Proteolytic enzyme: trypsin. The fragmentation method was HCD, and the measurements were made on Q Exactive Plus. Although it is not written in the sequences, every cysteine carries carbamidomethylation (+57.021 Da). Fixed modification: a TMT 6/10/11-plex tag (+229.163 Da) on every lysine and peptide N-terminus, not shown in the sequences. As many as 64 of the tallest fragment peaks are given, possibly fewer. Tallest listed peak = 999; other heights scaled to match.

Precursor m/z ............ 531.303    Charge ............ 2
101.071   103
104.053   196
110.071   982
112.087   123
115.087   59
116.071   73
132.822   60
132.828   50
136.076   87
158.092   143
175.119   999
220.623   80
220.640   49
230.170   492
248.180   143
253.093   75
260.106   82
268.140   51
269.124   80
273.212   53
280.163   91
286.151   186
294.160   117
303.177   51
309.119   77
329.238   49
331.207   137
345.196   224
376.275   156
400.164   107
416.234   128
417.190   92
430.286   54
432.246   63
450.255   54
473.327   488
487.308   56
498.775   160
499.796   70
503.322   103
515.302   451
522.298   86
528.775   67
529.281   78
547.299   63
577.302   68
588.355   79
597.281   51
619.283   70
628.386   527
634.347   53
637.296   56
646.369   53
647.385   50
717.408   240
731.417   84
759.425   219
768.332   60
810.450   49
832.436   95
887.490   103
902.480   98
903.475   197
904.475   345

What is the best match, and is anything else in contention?
DAVIMQR
Confidence: firm

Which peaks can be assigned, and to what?
Imm-Q (101.071), Imm-M (104.053), Imm-R-NH3 (112.087), y1-NH3 (158.092), y1 (175.119), cleaved tag (230.170), y2-NH3 (286.151), y2 (303.177), b1 (345.196), b2 (416.234), y3-NH3 (417.190), a3 (487.308), b3 (515.302), prec-H2O(2+) (522.298), y4 (547.299), b4 (628.386), y5 (646.369), y6 (717.408), b5 (759.425), b6 (887.490)